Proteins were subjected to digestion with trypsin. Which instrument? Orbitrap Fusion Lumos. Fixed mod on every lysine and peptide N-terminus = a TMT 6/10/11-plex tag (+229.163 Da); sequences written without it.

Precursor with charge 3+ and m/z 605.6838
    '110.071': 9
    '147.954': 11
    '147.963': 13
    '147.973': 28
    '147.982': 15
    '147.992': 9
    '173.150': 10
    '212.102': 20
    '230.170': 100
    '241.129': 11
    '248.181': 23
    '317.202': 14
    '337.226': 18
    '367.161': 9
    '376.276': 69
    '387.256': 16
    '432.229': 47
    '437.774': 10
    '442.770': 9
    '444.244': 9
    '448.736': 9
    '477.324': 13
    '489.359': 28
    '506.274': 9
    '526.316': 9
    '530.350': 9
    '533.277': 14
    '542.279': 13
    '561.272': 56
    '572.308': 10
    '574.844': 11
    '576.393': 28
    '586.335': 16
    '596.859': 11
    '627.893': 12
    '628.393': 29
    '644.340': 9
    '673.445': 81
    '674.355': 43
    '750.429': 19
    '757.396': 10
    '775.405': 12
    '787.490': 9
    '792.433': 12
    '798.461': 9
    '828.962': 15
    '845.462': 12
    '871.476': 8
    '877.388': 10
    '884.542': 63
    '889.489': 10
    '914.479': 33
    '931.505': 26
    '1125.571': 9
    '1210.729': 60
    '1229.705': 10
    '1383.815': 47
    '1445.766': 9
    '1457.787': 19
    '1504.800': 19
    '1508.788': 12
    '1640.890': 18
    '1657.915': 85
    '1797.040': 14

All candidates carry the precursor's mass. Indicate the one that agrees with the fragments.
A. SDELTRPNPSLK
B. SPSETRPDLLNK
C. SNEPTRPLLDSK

SDELTRPNPSLK, candidate A.

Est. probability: 99%
Peak identities:
* 376.276 = y1
* 489.359 = y2
* 576.393 = y3
* 673.445 = y4
* 337.226 = y4(2+)
* 787.490 = y5
* 884.542 = y6
* 442.770 = y6(2+)
* 627.893 = y9(2+)
* 1383.815 = y10
* 317.202 = b1
* 432.229 = b2
* 561.272 = b3
* 674.355 = b4
* 775.405 = b5
* 931.505 = b6
* 757.396 = b5-H2O
* 914.479 = b6-NH3
* 506.274 = b7-NH3(2+)
* 1125.571 = b8-NH3
* 533.277 = a3
* 212.102 = int(PN)
* 230.170 = intact tag